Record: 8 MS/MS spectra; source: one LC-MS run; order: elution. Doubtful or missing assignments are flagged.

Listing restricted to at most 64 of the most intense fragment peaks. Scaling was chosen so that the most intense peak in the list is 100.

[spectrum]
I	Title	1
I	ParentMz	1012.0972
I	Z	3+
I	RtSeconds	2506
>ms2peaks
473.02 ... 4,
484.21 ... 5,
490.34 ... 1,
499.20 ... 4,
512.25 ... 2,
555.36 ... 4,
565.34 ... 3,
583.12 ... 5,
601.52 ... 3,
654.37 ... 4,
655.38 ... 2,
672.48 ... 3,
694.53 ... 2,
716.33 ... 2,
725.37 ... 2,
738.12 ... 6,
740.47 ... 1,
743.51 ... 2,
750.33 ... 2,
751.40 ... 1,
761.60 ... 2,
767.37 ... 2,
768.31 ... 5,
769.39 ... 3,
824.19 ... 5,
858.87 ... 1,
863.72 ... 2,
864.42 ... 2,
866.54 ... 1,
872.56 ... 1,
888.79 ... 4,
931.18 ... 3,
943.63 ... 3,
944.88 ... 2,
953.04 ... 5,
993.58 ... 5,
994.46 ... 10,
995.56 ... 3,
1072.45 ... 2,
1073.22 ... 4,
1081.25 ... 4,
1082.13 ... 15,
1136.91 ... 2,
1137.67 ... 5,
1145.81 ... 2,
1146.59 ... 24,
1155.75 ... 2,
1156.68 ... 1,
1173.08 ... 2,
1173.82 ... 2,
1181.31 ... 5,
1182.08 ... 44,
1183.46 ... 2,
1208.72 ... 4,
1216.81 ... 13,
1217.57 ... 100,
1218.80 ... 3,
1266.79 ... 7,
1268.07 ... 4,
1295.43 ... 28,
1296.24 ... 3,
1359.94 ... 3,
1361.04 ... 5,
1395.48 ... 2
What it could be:
#1 EDAEGVAAEEEQEGDSGEQ(+0.98)ETGATDARPR (60%)
#2 EDAEGVAAEEEQ(+0.98)EGDSGEQETGATDARPR (20%)
Localization is not certain.
Measured neutral mass: 3033.270 Da
Assignments under the best match: 484.21 is b5-H2O, 499.20 is y4, 654.37 is b7-H2O, 655.38 is b7-H2O 13C, 672.48 is b7, 725.37 is b8-H2O, 888.79 is y17++, 953.04 is y18++, 1082.13 is y20++, 1146.59 is y21++, 1182.08 is y22++, 1217.57 is y23++, 1295.43 is y25++ or b26-H2O++

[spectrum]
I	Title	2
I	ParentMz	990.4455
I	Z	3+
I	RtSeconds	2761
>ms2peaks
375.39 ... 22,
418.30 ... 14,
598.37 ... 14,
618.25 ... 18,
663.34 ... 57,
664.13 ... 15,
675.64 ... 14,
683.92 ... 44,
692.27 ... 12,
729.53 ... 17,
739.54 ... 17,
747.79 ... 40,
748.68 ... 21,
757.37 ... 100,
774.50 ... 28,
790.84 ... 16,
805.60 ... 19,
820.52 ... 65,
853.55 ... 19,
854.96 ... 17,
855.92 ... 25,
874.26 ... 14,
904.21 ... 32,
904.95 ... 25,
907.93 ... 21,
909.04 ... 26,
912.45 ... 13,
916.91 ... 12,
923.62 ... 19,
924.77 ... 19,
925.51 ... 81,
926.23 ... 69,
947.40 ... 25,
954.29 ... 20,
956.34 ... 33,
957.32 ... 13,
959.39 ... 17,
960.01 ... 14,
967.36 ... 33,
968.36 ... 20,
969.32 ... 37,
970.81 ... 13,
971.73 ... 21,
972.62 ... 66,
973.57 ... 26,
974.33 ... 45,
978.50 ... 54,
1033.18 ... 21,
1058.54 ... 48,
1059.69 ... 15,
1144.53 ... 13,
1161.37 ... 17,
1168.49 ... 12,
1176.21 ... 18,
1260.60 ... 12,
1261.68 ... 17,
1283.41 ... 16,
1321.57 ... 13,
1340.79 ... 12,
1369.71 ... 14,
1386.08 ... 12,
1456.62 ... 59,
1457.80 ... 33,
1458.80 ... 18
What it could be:
#1 FPDREENAVHSTEPVVQENGDEAGEGR selected as M+1 (20%)
#2 FPDREENAVHSTEPVVQEN(+0.98)GDEAGEGR (15%)
Measured neutral mass: 2968.315 Da (M+1 peak)
Assignments under the best match: 418.30 is y4, 598.37 is b10++, 618.25 is y6, 692.27 is b12++, 747.79 is b13-H2O++, 774.50 is b6, 805.60 is b14++, 854.96 is b15++, 904.21 is y9, 909.04 is y25+++, 956.34 is y18++, 959.39 is b8, 1033.18 is b18++ or y10, 1058.54 is b9, 1059.69 is b9 13C, 1144.53 is y11-NH3, 1161.37 is y11, 1176.21 is b21++, 1260.60 is y12, 1456.62 is y14, 1457.80 is y14 13C

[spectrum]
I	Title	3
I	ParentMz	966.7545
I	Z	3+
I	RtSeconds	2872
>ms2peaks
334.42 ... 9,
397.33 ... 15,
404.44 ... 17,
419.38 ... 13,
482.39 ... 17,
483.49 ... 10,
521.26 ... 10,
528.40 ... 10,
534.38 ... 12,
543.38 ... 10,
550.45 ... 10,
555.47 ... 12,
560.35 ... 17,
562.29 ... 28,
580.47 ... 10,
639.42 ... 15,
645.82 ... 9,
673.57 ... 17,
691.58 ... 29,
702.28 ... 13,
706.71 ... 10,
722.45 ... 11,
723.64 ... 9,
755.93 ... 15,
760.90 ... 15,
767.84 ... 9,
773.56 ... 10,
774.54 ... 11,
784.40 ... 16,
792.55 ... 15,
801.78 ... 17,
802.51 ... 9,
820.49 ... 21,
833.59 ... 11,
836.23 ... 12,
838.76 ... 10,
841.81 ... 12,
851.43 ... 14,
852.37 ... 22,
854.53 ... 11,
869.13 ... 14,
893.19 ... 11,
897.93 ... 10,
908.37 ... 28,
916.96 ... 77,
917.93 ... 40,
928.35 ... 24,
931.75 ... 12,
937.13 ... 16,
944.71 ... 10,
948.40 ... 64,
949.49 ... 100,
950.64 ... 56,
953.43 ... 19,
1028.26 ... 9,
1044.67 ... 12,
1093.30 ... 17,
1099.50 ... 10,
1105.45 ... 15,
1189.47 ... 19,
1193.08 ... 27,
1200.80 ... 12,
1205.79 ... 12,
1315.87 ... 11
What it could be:
#1 ENQDGPAPQEEGKGGQSRDSDQAPEDR selected as M+1 (25%)
Measured neutral mass: 2897.242 Da (M+1 peak)
Assignments: 419.38 is y3, 852.37 is y16++

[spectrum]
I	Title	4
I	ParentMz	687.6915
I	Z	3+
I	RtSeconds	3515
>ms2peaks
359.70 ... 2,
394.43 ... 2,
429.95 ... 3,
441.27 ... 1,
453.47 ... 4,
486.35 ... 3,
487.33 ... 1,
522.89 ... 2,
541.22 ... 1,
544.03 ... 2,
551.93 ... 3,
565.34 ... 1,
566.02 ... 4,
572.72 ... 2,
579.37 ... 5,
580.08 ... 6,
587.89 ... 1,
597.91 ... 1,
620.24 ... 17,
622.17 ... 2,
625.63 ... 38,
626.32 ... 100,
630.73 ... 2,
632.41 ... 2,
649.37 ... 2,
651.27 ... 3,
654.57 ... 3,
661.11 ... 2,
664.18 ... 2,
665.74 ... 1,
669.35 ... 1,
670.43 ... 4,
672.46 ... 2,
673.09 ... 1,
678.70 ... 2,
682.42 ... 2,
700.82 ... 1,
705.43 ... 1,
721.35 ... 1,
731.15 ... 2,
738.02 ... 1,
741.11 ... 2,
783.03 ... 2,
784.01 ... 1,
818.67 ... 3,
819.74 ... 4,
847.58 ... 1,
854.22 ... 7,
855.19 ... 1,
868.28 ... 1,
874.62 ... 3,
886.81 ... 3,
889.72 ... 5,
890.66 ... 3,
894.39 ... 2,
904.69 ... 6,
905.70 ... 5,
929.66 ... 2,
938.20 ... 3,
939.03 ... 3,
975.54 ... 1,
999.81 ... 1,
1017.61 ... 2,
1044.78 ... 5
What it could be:
#1 ADPAAASHPLLLN(+0.98)GDATVAQK (60%)
Measured neutral mass: 2060.053 Da
Assignments: 566.02 is y11++, 783.03 is y15++, 854.22 is y17++, 889.72 is y18++, 894.39 is b19++, 904.69 is y9, 938.20 is y19++, 1044.78 is b11

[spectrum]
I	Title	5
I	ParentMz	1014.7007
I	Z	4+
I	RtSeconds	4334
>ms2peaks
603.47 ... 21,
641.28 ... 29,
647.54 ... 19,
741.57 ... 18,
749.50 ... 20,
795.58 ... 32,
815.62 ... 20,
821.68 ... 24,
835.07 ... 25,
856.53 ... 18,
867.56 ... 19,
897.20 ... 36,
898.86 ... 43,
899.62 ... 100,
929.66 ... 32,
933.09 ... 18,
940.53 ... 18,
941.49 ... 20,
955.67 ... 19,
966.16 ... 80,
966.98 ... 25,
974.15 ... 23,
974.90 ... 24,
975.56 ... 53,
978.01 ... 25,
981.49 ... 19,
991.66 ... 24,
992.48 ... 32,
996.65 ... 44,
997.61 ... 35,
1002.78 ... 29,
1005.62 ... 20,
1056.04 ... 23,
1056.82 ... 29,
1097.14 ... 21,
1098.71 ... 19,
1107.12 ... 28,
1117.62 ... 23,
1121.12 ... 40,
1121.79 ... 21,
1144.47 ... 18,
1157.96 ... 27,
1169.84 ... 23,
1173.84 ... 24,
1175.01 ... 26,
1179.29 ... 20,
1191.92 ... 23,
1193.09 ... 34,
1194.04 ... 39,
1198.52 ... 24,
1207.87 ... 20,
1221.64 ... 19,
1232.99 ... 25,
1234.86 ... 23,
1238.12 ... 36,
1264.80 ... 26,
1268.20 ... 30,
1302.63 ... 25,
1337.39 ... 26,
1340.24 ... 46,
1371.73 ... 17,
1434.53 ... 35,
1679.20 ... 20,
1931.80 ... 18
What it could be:
#1 EREPEPEPVEANSEESDSVFSENTEDLQEQFTTQK selected as M+1 (50%)
Measured neutral mass: 4054.774 Da (M+1 peak)
Assignments: 641.28 is b5, 867.56 is b7, 899.62 is y15++, 992.48 is y8-NH3, 1056.04 is b19++

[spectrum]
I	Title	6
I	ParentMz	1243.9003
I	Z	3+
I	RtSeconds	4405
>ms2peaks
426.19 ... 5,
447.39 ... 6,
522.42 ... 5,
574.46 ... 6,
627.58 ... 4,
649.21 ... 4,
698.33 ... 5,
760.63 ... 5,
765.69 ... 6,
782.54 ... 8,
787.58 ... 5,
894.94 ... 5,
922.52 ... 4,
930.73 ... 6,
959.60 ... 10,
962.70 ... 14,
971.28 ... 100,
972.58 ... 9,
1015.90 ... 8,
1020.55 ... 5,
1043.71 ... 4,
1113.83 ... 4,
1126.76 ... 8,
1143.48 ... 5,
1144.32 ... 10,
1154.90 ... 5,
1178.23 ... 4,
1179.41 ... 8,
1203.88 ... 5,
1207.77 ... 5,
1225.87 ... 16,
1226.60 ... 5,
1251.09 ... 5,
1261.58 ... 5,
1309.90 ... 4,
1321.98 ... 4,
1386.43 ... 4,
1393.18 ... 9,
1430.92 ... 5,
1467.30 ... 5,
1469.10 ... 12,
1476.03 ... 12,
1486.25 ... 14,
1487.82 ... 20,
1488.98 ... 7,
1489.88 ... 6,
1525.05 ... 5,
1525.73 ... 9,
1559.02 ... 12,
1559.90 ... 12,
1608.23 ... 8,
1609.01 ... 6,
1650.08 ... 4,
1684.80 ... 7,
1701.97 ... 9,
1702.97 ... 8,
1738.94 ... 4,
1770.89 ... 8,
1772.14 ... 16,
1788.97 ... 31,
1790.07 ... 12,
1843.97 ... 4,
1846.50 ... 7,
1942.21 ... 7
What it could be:
#1 WEDTVEKDQELAQESPPGMAGVENEDEAELNLR selected as M+1 (80%)
#2 WEDTVEKDQELAQESPPGMAGVEN(+0.98)EDEAELNLR (5%)
From protein: Nestin (NES, P48681)
Residues: 951-983
Measured neutral mass: 3728.679 Da (M+1 peak)
Assignments under the best match: 627.58 is y5-NH3, 922.52 is y17++, 959.60 is y8, 971.28 is y18++, 1020.55 is b18++, 1430.92 is y12, 1487.82 is y13, 1488.98 is y13 13C, 1559.02 is y14, 1559.90 is y14 13C, 1650.08 is y30++, 1684.80 is b14-NH3, 1701.97 is b14, 1702.97 is b14 13C, 1770.89 is b15-H2O, 1772.14 is y32++, 1788.97 is b15, 1790.07 is b15 13C, 1843.97 is y17

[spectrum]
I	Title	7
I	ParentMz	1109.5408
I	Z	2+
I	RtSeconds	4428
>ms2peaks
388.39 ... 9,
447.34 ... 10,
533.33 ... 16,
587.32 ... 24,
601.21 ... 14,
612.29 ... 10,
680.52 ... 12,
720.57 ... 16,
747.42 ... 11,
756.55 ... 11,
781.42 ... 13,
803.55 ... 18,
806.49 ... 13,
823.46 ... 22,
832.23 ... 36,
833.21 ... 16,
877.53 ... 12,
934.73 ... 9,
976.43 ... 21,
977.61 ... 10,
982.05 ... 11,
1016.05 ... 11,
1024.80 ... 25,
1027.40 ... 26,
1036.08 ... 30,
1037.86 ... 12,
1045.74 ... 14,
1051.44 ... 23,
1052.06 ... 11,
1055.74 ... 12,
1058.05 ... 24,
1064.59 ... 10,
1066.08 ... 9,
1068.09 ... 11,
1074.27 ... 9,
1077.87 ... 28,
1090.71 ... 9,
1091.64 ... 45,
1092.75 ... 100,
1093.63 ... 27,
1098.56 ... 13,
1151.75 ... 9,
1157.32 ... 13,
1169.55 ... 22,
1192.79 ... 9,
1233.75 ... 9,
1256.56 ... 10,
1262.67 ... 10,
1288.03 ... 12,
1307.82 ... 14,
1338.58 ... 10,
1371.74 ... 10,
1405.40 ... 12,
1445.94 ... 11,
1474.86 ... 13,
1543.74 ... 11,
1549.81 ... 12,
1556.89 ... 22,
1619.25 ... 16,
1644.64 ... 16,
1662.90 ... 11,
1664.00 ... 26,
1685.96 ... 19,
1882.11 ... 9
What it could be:
#1 INVDIPEEANQNLSFGATER selected as M+1 (20%)
#2 IN(+0.98)VDIPEEANQNLSFGATER (10%)
Either deamidation, or the instrument picked a heavier isotope.
Measured neutral mass: 2217.067 Da (M+1 peak)
Assignments under the best match: 533.33 is y5, 680.52 is y6, 781.42 is b7, 832.23 is y15++, 976.43 is y9-H2O, 977.61 is y9-H2O 13C, 1307.82 is y12, 1662.90 is y15

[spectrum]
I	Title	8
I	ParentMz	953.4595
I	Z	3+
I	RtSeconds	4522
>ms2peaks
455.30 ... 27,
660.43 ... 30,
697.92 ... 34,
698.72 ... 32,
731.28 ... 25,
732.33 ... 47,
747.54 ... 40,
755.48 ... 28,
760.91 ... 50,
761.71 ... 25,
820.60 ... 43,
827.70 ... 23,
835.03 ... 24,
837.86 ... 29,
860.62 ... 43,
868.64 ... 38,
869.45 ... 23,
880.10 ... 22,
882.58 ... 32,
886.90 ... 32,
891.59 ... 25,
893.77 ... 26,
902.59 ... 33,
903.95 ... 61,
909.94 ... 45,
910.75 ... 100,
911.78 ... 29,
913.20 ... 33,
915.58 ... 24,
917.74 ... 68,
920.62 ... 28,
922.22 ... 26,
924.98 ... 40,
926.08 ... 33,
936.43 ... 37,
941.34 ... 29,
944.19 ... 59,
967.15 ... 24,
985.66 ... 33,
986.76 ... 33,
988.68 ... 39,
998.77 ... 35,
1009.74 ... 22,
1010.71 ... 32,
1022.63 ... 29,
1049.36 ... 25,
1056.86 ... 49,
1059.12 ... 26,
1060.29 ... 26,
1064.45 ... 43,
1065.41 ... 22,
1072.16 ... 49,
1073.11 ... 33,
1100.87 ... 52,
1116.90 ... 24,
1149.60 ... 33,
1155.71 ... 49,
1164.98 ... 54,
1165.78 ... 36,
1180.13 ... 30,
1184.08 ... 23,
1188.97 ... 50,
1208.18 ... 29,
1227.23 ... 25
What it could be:
#1 NGQLSTIN(+0.98)GVAEQDELSLQEGDLNGQK (50%)
#2 N(+0.98)GQLSTINGVAEQDELSLQEGDLNGQK (25%)
Localization is not certain.
Measured neutral mass: 2857.357 Da
Assignments under the best match: 837.86 is y15++, 860.62 is y8, 868.64 is b9-H2O, 869.45 is b9-H2O 13C, 936.43 is b18++, 985.66 is b10, 988.68 is y9, 1180.13 is y22++

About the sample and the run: Derived from Homo sapiens. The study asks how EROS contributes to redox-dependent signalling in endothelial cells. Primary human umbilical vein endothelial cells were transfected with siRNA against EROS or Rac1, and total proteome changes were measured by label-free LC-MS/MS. The sample: strain: HUVEC; material: cells. The proteins were cleaved with trypsin. Mass spectrometer: LTQ Orbitrap Elite. Fragmentation method: CID. Expect fragment mass errors of up to 0.5 m/z.